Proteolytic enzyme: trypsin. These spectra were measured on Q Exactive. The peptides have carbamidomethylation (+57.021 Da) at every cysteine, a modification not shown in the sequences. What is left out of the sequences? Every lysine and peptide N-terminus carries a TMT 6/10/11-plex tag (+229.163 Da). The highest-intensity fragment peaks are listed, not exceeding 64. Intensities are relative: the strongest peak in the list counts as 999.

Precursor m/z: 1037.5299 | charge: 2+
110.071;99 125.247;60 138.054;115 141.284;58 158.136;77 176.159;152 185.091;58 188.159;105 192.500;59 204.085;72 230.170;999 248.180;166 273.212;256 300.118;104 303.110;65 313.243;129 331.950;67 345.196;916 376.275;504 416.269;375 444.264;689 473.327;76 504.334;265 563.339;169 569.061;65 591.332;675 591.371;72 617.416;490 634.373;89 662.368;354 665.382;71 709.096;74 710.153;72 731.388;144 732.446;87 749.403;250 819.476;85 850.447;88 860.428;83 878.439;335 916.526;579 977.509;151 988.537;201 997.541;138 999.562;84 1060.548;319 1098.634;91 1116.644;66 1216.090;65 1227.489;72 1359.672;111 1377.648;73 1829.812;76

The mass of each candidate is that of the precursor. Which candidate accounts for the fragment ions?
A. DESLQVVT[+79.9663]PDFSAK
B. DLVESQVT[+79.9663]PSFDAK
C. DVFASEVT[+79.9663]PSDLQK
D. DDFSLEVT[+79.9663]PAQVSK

C = DVFASEVT[+79.9663]PSDLQK.

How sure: confident
Fragment annotation: 185.091 (internal PS), 230.170 (intact tag), 300.118 (internal PSD), 345.196 (b1), 376.275 (y1), 416.269 (a2), 444.264 (b2), 504.334 (y2), 563.339 (a3), 591.332 (b3), 617.416 (y3), 634.373 (a4), 662.368 (b4), 731.388 (b5-H2O), 732.446 (y4), 749.403 (b5), 819.476 (y5), 850.447 (a6), 860.428 (b6-H2O), 878.439 (b6), 916.526 (y6), 977.509 (b7), 988.537 (prec-H3PO4^2+), 999.562 (y7-H3PO4), 1060.548 (b8-H3PO4), 1098.634 (y8-H3PO4)